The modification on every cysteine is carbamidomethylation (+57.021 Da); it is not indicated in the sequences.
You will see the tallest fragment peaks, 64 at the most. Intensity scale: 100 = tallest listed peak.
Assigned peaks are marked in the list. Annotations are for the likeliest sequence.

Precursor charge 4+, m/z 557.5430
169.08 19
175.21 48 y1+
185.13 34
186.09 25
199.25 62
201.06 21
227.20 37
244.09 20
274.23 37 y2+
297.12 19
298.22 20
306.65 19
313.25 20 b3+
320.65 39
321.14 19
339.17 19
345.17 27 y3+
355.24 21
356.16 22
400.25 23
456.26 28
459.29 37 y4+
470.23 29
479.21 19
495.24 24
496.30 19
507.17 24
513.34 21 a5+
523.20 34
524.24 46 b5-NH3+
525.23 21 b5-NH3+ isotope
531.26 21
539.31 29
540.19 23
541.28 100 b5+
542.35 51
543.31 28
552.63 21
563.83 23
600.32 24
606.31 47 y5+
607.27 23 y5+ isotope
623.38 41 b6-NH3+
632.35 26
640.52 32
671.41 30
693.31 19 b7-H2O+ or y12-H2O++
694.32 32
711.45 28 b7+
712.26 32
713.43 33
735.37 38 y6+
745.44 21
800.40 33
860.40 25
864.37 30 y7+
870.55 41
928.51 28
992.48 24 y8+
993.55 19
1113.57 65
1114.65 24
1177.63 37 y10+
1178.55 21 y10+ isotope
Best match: QIANNVAIIIGQQEEM(+15.99)NAVR (confidence 0.99)
Chemical formula: C93H159N29O32S
Mass error: +0.1 ppm
Explained intensity: 35%
Cleavages seen: 12 of 19
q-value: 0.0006
Observed mass: 2226.143 Da
Order not shown by the fragments: Q1-A3, V6-A7, G11-Q12

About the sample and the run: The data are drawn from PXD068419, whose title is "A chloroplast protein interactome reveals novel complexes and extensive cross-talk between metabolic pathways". The sample derives from Chlamydomonas reinhardtii. Sample conditions: material: cells; genotype: expressing Venus-3xFLAG-tagged chloroplast protein; treatment: anti-FLAG affinity purification; medium: TP medium, air bubbling, 150 umol photons m-2 s-1 light; extract: FLAG pull-down eluate, in-gel tryptic digest. The proteins underwent trypsin digestion. These spectra were measured on Orbitrap Fusion Lumos. MS2 resolution: low (0.5 m/z tolerance).